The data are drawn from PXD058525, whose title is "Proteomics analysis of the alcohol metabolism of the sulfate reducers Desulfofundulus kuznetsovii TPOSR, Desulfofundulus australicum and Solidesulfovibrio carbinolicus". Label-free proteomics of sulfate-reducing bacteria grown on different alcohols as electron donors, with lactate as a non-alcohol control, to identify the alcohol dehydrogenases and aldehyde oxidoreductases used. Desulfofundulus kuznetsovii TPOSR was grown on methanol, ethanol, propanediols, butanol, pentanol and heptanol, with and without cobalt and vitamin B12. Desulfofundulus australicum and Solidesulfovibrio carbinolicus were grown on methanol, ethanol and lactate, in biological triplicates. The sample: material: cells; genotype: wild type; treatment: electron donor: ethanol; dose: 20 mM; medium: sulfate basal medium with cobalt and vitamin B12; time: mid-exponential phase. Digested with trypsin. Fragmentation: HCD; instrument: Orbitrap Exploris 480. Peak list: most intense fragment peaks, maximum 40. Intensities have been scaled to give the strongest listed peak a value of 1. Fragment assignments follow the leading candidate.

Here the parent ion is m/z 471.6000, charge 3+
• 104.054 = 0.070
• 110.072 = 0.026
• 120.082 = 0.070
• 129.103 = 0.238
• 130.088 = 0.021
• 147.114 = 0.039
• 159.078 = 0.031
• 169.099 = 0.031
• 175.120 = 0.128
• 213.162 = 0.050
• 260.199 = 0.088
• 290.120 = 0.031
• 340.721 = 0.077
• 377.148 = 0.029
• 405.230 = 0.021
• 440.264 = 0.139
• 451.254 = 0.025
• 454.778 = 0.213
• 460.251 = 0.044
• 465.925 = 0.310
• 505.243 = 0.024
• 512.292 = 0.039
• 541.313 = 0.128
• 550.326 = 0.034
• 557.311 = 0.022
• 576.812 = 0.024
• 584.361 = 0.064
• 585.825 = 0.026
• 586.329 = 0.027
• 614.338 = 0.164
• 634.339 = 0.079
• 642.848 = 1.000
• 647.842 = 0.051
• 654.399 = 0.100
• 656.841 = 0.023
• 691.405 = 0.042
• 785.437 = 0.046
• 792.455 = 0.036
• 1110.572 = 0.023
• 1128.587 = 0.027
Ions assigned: y1 175.120 | y5^2 340.721 | y7^2 454.778 | y8^2 512.292 | y9^2 585.825 | y10^2 614.338 | y11^2 642.848 | b5 505.243 | y3-17 451.254 | y4-17 550.326 | y6-17 792.455 | y11-17^2 634.339 | b2-17 169.099 | p-17^3 465.925 | int(IV) 213.162 | int(GGFD) 377.148 | imm H 110.072 | imm F 120.082 | y9^2 isotope 586.329
Match: KGGFDVEIVHRR [near certain]
Formula: C62H101N21O17
Calculated mass: 1411.7684 Da
Precursor mass error: +6.9 ppm
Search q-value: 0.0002
Measured neutral mass: 1411.778 Da